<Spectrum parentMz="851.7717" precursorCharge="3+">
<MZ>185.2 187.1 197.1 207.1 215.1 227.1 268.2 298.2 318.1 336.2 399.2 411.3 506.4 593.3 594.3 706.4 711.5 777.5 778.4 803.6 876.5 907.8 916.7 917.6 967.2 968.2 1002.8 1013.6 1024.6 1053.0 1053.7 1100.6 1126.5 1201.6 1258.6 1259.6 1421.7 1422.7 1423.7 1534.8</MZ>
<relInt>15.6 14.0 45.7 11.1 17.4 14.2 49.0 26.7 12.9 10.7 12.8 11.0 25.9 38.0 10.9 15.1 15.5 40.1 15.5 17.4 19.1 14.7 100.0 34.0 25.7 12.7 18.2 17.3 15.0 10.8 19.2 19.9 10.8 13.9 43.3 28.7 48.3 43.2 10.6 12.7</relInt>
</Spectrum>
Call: LTAYTATPEAIYGTSHVAISPSHR[Label:13C(6)15N(4)]
Match confidence: confident
PTMs: a heavy SILAC label on R24 | Monoisotopic mass: 2552.2899 Da | Error: +1.3 ppm | Explained intensity: 79% | Source protein: Leucine--tRNA ligase, mitochondrial (LARS2, Q15031) | Position in protein: 296-319 | Protein's organism: Homo sapiens | Measured neutral mass: 2552.293 Da | Order not fixed by the main ion series: L1-T2, A3-Y4, P8-E9, P21-H23
Fragment assignments: 185.2 y1, 187.1 a2, 197.1 b2-H2O, 215.1 b2, 268.2 b3-H2O, 506.4 y4, 593.3 y5, 594.3 y5 isotope, 706.4 y6, 711.5 y13^2, 777.5 y7, 778.4 y7 isotope, 803.6 y15^2, 876.5 y8, 916.7 y17^2, 967.2 y18^2, 1002.8 y19^2, 1013.6 y9, 1024.6 b20^2, 1053.0 y20^2, 1100.6 y10, 1201.6 y11, 1258.6 y12, 1259.6 y12 isotope, 1421.7 y13, 1422.7 y13 isotope, 1534.8 y14

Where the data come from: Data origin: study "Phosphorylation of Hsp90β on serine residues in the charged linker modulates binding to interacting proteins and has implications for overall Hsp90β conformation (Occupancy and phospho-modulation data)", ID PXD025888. In terms of species, the sample is from Homo sapiens. The instrument was Orbitrap Fusion. Fragment m/z values are accurate only to about 0.5.